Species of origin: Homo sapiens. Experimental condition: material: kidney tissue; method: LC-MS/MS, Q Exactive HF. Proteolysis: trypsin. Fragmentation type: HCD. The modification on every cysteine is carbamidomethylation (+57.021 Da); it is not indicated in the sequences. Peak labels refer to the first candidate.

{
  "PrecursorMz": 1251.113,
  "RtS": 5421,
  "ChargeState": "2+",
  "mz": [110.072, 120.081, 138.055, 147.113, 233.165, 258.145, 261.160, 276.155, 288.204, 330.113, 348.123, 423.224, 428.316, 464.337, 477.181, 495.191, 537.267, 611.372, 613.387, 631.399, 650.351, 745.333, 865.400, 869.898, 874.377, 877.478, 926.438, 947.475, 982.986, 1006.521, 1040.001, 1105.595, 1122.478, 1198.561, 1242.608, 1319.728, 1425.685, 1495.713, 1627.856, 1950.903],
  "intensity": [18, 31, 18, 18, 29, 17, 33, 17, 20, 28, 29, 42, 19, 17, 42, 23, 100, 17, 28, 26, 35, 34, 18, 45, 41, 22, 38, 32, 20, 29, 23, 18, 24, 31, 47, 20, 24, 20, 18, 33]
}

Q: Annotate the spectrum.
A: 147.113 = y1 +K | 276.155 = y2 +E | 423.224 = y3 +F | 537.267 = y4 +N | 650.351 = y5 +I | 877.478 = y7 +NL | 1006.521 = y8 +E | 1105.595 = y9 +V | 1319.728 = y11 +TL | 1627.856 = y14 +GNH | 947.475 = y16²⁺ +HE | 348.123 = b3 +DMT | 495.191 = b4 +F | 745.333 = b6 +IH | 874.377 = b7 +E | 1495.713 = b13 | 869.898 = b15²⁺ +EN | 926.438 = b16²⁺ +L | 982.986 = b17²⁺ +I | 1040.001 = b18²⁺ +N | 258.145 = y2-H2O | 330.113 = b3-H2O | 477.181 = b4-H2O | 1242.608 = p-NH3²⁺ | 233.165 = FI-CO internal | 261.160 = FI internal | 110.072 = Imm-H | 120.081 = Imm-F

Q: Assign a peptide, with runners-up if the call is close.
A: DMTFIHEGNHTLVENLINFEK 0.99

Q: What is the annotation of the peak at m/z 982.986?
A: mz=982.986; ion=b17²⁺; description=the first 17 residues (DMTFIHEGNHTLVENLI), charge 2+

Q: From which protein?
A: Rap guanine nucleotide exchange factor 3 (RAPGEF3, O95398), residues 821 to 841.

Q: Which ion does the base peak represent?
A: You are looking at y4 at m/z 537.267, which corresponds to the last 4 residues (NFEK), charge 1+.

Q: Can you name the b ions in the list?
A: b3, b4, b6, b7, b13, b15, b16, b17 and b18.